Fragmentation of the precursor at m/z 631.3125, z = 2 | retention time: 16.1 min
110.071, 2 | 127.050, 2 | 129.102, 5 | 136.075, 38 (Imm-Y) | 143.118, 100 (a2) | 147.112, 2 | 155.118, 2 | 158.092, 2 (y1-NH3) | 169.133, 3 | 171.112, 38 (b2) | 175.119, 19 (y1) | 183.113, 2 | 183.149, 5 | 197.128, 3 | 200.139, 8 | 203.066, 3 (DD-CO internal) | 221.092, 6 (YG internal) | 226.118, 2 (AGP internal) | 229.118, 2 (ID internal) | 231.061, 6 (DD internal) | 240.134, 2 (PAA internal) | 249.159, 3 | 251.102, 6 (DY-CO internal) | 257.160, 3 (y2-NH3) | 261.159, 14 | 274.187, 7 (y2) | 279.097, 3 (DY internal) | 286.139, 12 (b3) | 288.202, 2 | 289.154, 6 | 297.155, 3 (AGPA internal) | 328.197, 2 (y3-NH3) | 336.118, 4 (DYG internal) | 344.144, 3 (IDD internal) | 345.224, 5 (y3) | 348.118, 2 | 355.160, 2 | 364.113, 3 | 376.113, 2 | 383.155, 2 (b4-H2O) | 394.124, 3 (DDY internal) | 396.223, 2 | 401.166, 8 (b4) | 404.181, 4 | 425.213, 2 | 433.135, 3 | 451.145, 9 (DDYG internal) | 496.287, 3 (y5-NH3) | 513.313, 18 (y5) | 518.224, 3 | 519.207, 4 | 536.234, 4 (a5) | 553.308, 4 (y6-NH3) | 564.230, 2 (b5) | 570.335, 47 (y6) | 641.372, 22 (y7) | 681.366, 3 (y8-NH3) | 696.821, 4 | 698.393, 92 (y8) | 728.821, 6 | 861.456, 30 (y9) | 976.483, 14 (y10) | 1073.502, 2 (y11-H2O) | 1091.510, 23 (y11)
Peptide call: GIDDYGAGPAAVR
Conf.: very high
Mods: none
Chemical formula: C54H84N16O19
Calculated monoisotopic mass: 1260.6099 Da
Precursor error: +0.5 ppm
Matched intensity: 85%
Organism: Coprothermobacter proteolyticus
Neutral mass: 1260.610 Da
Order not shown by the fragments: G1-I2, P9-A10

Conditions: A cellulose-degrading, methane-producing microbial consortium (SEM1b) enriched from a biogas reactor was grown on spruce cellulose and sampled over its life cycle at eight time points in triplicate flasks. Metaproteomics, with metatranscriptomics and metabolomics, was used to estimate absolute protein and RNA levels and protein-to-RNA ratios per population over time. Recorded for this sample: organism: SEM1b microbial consortium (Ruminiclostridium thermocellum, Coprothermobacter proteolyticus, Methanothermobacter thermautotrophicus and others); material: cells from culture; medium: spruce cellulose medium; time: 13 h. The digest was prepared with trypsin. Fragmentation: HCD; instrument: Q Exactive.